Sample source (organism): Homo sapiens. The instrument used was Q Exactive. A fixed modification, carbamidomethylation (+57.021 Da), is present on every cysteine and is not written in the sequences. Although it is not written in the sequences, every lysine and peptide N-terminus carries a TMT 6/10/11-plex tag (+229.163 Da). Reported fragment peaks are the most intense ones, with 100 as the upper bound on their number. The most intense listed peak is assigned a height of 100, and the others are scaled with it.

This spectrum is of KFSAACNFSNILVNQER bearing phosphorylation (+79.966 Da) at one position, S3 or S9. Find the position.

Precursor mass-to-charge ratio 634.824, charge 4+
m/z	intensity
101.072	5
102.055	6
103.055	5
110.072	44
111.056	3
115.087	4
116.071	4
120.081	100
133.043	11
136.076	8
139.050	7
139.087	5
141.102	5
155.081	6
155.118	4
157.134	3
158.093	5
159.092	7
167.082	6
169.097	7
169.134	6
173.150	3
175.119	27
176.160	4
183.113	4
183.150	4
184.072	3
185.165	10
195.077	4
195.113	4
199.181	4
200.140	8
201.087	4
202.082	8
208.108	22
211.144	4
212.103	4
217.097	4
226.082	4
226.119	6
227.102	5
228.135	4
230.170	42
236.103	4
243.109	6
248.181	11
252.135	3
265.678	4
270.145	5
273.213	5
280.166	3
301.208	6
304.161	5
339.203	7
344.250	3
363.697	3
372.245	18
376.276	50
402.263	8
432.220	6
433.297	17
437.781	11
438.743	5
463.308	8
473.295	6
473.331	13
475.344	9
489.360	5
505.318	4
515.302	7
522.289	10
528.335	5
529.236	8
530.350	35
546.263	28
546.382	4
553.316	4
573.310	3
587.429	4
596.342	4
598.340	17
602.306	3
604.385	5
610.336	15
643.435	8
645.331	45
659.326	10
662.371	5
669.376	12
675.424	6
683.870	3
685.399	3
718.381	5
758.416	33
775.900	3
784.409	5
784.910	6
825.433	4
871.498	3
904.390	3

Site assignment: S3 (KFS(+79.97)AACNFSNILVNQER). A modification at S3 accounts for b5(2+) at 522.289, b6(2+) at 602.306 and b7(2+) at 659.326, whereas one at S9 does not.

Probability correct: 99%
Assignments: 101.072 Imm-Q | 102.055 Imm-E | 120.081 Imm-F | 133.043 Imm-C(cam) | 158.093 y1-NH3 | 175.119 y1 | 230.170 intact tag | 304.161 y2 | 402.263 b3-H3PO4(2+) | 432.220 y3 | 437.781 b4-H3PO4(2+) | 473.295 b5-H3PO4(2+) | 522.289 b5(2+) | 529.236 y4-NH3 | 546.263 y4 | 553.316 b6-H3PO4(2+) | 587.429 b1 | 602.306 b6(2+) | 645.331 y5 | 659.326 b7(2+) | 683.870 b8-H3PO4(2+) | 758.416 y6 | 784.409 b10-H3PO4(2+) | 784.910 b10-H3PO4(2+) 13C | 871.498 y7